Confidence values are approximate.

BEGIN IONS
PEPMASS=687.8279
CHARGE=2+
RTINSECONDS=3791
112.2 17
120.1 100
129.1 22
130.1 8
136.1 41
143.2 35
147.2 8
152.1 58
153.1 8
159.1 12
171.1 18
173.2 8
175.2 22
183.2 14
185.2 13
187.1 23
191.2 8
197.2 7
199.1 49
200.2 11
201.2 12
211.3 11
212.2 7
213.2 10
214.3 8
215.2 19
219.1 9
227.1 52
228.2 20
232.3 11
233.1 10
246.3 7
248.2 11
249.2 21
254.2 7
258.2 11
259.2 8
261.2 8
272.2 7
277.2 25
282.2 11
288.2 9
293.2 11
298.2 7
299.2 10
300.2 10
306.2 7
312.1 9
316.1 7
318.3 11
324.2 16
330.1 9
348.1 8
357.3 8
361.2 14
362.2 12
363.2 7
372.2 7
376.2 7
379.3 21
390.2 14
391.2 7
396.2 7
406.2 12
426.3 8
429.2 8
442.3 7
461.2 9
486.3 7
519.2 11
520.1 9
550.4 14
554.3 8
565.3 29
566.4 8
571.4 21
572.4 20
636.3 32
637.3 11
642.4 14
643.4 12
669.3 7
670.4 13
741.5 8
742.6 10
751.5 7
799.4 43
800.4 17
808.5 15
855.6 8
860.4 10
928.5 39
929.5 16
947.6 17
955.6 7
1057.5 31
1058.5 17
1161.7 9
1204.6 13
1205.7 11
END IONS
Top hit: GLFEEYAWFGR
ID confidence: 0.99
Could also be: none close
Modifications: none; Precursor mass error: +0.6 ppm; Bond coverage: 9 of 10; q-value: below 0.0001; Protein match: Periplasmic nitrate reductase (napA, Q8XE47); Residues: 628-638; Taxon: Escherichia coli
Matched peaks: 120.1 (Imm-F); 136.1 (Imm-Y); 143.2 (a_2); 159.1 (Imm-W); 171.1 (b_2); 175.2 (y_1); 232.3 (y_2); 300.2 (b_3-H2O); 318.3 (b_3); 361.2 (y_3-H2O); 379.3 (y_3); 429.2 (b_4-H2O); 565.3 (y_4); 566.4 (y_4 iso1); 636.3 (y_5); 637.3 (y_5 iso1); 799.4 (y_6); 800.4 (y_6 iso1); 928.5 (y_7); 929.5 (y_7 iso1); 1057.5 (y_8); 1058.5 (y_8 iso1); 1204.6 (y_9); 1205.7 (y_9 iso1)

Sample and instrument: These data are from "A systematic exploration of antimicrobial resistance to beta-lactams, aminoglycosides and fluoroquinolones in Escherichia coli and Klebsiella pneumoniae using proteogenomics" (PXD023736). Origin (species): Escherichia coli. Recorded for this sample: material: cell pellet; medium: Mueller-Hinton II broth; time: overnight culture. Enzyme used for proteolysis: trypsin. The mass spectrometer used was Orbitrap Fusion Lumos, with HCD as the fragmentation method. Expect fragment mass errors of up to 0.5 m/z.